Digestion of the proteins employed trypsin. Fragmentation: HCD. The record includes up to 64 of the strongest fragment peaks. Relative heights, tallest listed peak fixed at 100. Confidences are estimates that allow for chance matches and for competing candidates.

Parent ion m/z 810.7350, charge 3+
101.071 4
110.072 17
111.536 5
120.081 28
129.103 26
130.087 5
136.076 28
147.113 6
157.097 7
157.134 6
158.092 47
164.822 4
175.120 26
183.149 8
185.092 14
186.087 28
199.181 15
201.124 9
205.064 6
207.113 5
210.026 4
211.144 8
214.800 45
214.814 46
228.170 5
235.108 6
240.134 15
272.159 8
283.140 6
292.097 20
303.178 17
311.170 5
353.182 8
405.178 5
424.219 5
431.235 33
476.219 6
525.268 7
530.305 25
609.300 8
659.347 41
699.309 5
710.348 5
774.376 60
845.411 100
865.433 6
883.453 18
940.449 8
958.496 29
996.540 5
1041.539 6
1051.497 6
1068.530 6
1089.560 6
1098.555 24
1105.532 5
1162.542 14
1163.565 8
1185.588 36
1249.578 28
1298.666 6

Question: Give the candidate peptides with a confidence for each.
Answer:
1. NAPSPAATSSIAISGM[Oxidation]IADEVQQR (prob. 99%)

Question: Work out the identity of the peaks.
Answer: imm. Q (101.071); internal-PS-CO (157.097); a2 (158.092); y1 (175.120); internal-PS (185.092); b2 (186.087); internal-SI (201.124); internal-GM[Oxidation] (205.064); internal-PAA (240.134); internal-SIA (272.159); b3 (283.140); internal-SGM[Oxidation] (292.097); y2 (303.178); internal-APSP (353.182); internal-ISGM[Oxidation] (405.178); internal-PSPAA (424.219); y3 (431.235); internal-PSPAAT (525.268); y4 (530.305); b7 (609.300); y5 (659.347); b8 (710.348); y6 (774.376); y7 (845.411); y8 (958.496); y9-CH4SO (1041.539); b12-NH3 (1051.497); b12 (1068.530); y10-CH4SO (1098.555); y9 (1105.532); y10 (1162.542); y11-CH4SO (1185.588); y11 (1249.578); y12-CH4SO (1298.666)

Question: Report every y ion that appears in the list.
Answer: y1, y2, y3, y4, y5, y6, y7, y8, y9, y10 and y11.